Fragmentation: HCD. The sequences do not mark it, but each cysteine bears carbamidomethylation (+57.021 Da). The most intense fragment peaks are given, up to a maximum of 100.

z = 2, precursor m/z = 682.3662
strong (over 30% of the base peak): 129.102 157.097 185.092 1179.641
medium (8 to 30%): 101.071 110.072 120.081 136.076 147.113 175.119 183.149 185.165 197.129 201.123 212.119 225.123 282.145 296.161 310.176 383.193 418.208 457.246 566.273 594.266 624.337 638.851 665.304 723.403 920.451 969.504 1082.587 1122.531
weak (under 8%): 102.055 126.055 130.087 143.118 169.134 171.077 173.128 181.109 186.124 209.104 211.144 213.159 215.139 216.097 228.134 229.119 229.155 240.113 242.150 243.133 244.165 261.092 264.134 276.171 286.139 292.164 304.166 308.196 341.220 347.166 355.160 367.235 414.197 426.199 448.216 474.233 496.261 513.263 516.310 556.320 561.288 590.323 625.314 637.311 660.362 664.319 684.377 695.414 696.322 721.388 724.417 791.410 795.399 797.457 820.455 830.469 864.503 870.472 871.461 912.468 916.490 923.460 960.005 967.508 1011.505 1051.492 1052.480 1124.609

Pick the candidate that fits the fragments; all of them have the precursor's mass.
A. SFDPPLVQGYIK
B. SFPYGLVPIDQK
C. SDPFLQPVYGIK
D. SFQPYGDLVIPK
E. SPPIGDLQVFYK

Option E, SPPIGDLQVFYK. b and y ions matched: 2 for A, 2 for B, 2 for C, 3 for D and 12 for E.

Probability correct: 99%
Fragment annotation: 101.071 Imm-Q | 120.081 Imm-F | 129.102 y_1-H2O | 130.087 y_1-NH3 | 136.076 Imm-Y | 147.113 y_1 | 157.097 a_2 | 183.149 internal PI-CO | 185.092 b_2 | 201.123 internal DL-CO | 211.144 internal PI | 228.134 internal QV | 229.119 internal DL | 242.150 internal LQ | 264.134 b_3-H2O | 282.145 b_3 | 286.139 internal IGD | 292.164 y_2-H2O | 308.196 internal PPI | 310.176 y_2 | 341.220 internal LQV | 383.193 internal PIGD | 414.197 internal GDLQ | 457.246 y_3 | 590.323 y_10 2+ | 624.337 internal PIGDLQ | 638.851 y_11 2+ | 684.377 y_5 | 797.457 y_6 | 969.504 y_8 | 1082.587 y_9 | 1179.641 y_10